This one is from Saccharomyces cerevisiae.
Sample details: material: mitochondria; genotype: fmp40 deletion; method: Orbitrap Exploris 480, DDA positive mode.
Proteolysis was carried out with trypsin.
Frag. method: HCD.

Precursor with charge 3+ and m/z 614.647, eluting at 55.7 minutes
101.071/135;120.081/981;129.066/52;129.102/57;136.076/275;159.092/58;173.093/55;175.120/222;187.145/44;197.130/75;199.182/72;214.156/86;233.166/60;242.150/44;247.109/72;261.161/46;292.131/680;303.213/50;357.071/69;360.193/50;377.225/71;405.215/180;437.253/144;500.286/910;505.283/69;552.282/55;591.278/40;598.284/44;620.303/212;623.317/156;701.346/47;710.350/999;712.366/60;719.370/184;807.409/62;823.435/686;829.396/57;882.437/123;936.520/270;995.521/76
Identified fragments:
- 101.071: a1
- 129.102: y1-H2O
- 136.076: Imm-Y
- 159.092: Imm-W
- 214.156: a2
- 242.150: b2
- 303.213: y2
- 360.193: y6²⁺
- 505.283: y4
- 620.303: y5
- 701.346: b5-H2O
- 719.370: y6
- 829.396: b6-H2O
- 882.437: y7
- 995.521: y8
Peptide call: QIQWYQLYVN(deam)SDRK, probability 0.98
Cleavages seen: 7 of 13 | Source protein: L-lactate dehydrogenase (cytochrome) (CYB2, P00175) | Location: 327-340 | Protein's organism: Saccharomyces cerevisiae | Precursor neutral mass: 1840.919 Da